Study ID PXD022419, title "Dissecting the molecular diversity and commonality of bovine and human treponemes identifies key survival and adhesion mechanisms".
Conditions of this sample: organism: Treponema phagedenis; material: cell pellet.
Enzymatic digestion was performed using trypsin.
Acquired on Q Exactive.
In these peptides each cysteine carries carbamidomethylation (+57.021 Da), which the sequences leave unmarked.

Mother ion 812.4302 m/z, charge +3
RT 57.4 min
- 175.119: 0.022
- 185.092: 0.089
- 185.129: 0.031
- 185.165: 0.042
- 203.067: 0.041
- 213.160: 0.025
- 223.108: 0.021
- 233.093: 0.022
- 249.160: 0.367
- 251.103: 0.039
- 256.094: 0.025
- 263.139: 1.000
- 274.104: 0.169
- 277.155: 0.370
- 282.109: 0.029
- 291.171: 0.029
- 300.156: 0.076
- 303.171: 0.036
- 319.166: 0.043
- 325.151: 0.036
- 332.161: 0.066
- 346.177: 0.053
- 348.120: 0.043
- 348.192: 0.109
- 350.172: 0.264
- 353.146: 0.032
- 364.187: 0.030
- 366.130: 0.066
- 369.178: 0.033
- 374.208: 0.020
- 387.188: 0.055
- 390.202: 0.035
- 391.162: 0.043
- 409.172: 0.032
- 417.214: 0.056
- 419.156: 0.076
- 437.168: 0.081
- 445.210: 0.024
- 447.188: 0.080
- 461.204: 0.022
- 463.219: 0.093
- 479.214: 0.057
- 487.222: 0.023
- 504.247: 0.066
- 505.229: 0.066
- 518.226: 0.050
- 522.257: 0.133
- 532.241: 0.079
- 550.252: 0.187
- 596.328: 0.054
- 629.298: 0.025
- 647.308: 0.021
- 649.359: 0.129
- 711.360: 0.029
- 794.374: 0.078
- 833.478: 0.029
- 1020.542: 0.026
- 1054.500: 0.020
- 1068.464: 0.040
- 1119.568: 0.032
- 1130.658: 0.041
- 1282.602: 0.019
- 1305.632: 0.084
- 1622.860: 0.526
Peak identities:
* 649.359 = y5+
* 833.478 = y7+
* 1119.568 = b10+
* 1130.658 = y10+
* 1305.632 = b12+
Match: KGNRPSFNFAADPSIAIPLYEK
Match confidence: 60%
Competing matches: anything else, 40%
Measured neutral mass: 2434.269 Da